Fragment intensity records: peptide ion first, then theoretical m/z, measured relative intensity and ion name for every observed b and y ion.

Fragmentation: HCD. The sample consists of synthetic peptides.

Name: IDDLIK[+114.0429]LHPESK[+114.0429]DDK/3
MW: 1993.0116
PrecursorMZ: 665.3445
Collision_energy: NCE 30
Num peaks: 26
147.113 100 y1
229.118 350 b2
262.140 220 y2
344.145 669 b3
377.167 50 y3
457.229 160 b4
466.720 120 y7 2+
535.249 90 y8 2+
570.313 20 b5
591.791 50 y9 2+
619.305 20 y4
706.337 100 y5
712.860 779 y10 2+
769.402 839 y11 2+
812.451 50 b6
825.944 330 y12 2+
835.379 40 y6
866.947 20 b13 2+
883.458 679 y13 2+
924.460 30 b14 2+
932.432 839 y7
940.971 999 y14 2+
1062.594 20 b8
1069.491 270 y8
1182.575 140 y9
1424.713 40 y10

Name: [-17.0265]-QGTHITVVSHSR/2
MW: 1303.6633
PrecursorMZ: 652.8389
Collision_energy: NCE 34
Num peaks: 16
175.119 70 y1
262.151 60 y2
399.210 60 y3
407.167 849 b4
486.242 240 y4
518.288 100 y9 2+
520.251 260 b5
568.812 10 y10 2+
585.310 290 y5
621.299 120 b6
684.379 250 y6
720.367 60 b7
785.426 999 y7
819.436 50 b8
898.510 350 y8
906.468 10 b9

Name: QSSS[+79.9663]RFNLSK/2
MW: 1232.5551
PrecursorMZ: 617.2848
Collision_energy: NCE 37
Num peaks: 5
147.113 769 y1
234.145 999 y2
347.229 140 y3
461.272 90 y4
608.340 90 y5

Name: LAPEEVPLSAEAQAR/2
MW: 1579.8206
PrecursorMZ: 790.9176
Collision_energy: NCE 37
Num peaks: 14
175.119 30 y1
185.128 10 b2
445.252 60 y4
471.754 20 y9 2+
540.266 10 b5
574.294 20 y5
645.331 30 y6
732.363 70 y7
845.448 40 y8
942.500 999 y9
1041.569 80 y10
1170.611 70 y11
1299.654 30 y12
1396.707 20 y13

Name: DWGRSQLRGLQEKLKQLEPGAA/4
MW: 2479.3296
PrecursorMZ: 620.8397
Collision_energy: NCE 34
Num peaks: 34
161.092 430 y2
218.114 80 y3
302.114 50 b2
315.166 829 y4
444.209 10 y5
500.260 60 b8 2+
515.236 10 b4
518.943 20 b13 3+
556.637 50 b14 3+
585.312 70 b10 2+
592.338 70 y11 2+
599.336 150 b15 3+
627.030 20 y17 3+
642.022 160 b16 3+
649.342 130 b11 2+
656.041 10 y18 3+
656.367 60 y12 2+
679.717 240 b17 3+
708.075 80 y19 3+
713.863 240 b12 2+
722.731 999 b18 3+
727.082 50 y20 3+
741.420 20 y14 2+
755.082 70 b19 3+
774.089 529 b20 3+
777.910 120 b13 2+
789.108 50 y21 3+
797.768 330 b21 3+
813.446 20 y8
834.452 80 b14 2+
898.500 70 b15 2+
962.529 30 b16 2+
1019.071 20 b17 2+
1083.593 20 b18 2+

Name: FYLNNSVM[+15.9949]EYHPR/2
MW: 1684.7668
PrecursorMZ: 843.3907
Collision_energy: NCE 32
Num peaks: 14
175.119 140 y1
272.172 999 y2
311.139 779 b2
409.231 410 y3
572.294 260 y4
574.761 70 y9 2+
688.325 110 y11 2+
701.337 260 y5
848.372 320 y6
947.440 200 y7
1034.472 290 y8
1148.515 210 y9
1262.558 390 y10
1375.642 120 y11

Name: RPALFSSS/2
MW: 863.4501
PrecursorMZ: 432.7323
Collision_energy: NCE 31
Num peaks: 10
106.050 579 y1
193.082 519 y2
254.161 70 b2
280.114 50 y3
325.198 110 b3
336.695 30 b6 2+
438.282 939 b4
585.351 999 b5
672.383 779 b6
759.415 310 b7

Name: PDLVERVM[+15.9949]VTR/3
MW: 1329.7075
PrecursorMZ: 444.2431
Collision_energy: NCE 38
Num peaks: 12
175.119 792 y1
213.087 999 b2
276.167 138 y2
326.171 207 b3
375.235 138 y3
389.224 103 y6 2+
453.745 138 y7 2+
503.279 207 y8 2+
522.270 69 y4
559.821 276 y9 2+
617.335 344 y10 2+
621.339 69 y5

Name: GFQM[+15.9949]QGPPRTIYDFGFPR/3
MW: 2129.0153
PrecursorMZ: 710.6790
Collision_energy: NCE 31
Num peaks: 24
175.119 40 y1
205.097 180 b2
272.172 60 y2
333.156 170 b3
419.240 30 y3
476.262 130 y4
480.191 90 b4
558.766 30 b10 2+
608.250 40 b5
615.308 90 b11 2+
623.330 629 y5
636.330 60 y10 2+
665.271 40 b6
684.857 120 y11 2+
733.383 869 y12 2+
738.357 150 y6
761.894 999 y13 2+
825.923 689 y14 2+
899.441 529 y15 2+
901.420 320 y7
963.470 230 y16 2+
1014.504 30 y8
1015.478 30 b9
1115.552 50 y9

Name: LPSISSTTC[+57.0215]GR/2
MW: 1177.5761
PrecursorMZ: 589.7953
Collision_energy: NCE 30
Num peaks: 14
175.119 50 y1
211.144 140 b2
298.176 220 b3
392.171 30 y3
411.260 40 b4
493.219 60 y4
498.292 30 b5
533.253 999 y10 2+
594.266 110 y5
681.298 260 y6
768.331 789 y7
881.415 230 y8
968.447 589 y9
1065.499 120 y10

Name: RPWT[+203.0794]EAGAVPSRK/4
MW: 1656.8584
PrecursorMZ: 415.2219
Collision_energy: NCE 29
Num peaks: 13
147.113 20 y1
244.153 210 y4 2+
254.161 50 b2
293.687 30 y5 2+
357.716 30 y7 2+
390.246 50 y3
393.235 20 y8 2+
440.240 20 b3
487.299 999 y4
586.367 100 y5
657.404 40 y6
714.426 80 y7
785.463 30 y8

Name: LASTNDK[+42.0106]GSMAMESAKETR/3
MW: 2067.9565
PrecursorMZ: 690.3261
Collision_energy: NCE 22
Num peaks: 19
185.128 220 b2
272.160 60 b3
276.167 60 y2
373.208 20 b4
487.251 20 b5
511.750 10 y9 2+
577.271 20 y10 2+
602.278 30 b6
620.787 30 y11 2+
649.297 300 y12 2+
734.350 160 y13 2+
772.384 20 b7
791.864 220 y14 2+
848.885 390 y15 2+
897.406 60 b17 2+
899.409 290 y16 2+
942.925 999 y17 2+
951.456 10 y8
978.443 150 y18 2+

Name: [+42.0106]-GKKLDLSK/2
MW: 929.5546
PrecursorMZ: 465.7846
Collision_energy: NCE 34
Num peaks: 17
147.113 999 y1
228.134 210 b2
234.145 909 y2
347.229 629 y3
349.216 40 b6 2+
352.221 40 y6 2+
356.229 220 b3
392.732 30 b7 2+
416.269 170 y7 2+
462.256 360 y4
469.313 260 b4
575.340 729 y5
584.340 450 b5
697.424 190 b6
703.435 649 y6
784.456 150 b7
831.530 30 y7

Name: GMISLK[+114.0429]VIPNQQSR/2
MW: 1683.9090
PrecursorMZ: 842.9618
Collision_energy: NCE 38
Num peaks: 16
175.119 60 y1
189.069 80 b2
262.151 30 y2
302.153 60 b3
389.185 70 b4
390.210 20 y3
471.262 10 y8 2+
518.268 30 y4
632.311 30 y5
729.364 999 y6
744.407 30 b6
842.448 460 y7
941.516 500 y8
1183.654 270 y9
1296.738 70 y10
1383.770 150 y11